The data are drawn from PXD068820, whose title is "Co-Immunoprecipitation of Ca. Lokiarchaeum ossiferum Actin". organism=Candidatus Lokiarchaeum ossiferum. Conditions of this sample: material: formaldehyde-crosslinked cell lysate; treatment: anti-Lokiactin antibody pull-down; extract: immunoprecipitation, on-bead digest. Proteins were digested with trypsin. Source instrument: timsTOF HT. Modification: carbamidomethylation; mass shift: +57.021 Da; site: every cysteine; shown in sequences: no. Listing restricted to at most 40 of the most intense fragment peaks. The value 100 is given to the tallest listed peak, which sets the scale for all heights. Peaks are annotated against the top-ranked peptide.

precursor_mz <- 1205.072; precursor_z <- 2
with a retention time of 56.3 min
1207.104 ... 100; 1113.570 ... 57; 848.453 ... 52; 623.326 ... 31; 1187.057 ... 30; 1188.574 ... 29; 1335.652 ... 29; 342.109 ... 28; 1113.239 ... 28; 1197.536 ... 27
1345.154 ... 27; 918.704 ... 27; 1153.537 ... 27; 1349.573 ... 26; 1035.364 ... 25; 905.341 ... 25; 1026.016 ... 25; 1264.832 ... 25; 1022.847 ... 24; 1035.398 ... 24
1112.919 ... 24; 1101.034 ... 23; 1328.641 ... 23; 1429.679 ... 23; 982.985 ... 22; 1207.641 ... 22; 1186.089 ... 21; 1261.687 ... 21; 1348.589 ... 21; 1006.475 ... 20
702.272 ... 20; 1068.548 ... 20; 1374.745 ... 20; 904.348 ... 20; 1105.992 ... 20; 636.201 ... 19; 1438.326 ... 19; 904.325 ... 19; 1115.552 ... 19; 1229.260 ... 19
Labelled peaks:
342.109 → y2
702.272 → y6
904.325 → y8
1035.364 → y9
1348.589 → y12
848.453 → b8
1261.687 → b12
1374.745 → b13
1026.016 → b20-NH3 2+
1105.992 → b21-NH3 2+
Suggested sequence: STGKPTLYNVSLIMSDTASTCY, very likely, 90%
Modified residues: only the fixed ones
Elemental formula: C103H165N25O37S2
Backbone bonds with an ion: 7 of 21
Residues the ladder does not order: S1-Y8, N9-V10, S11-L12, S15-D16, T17-T20, C21-Y22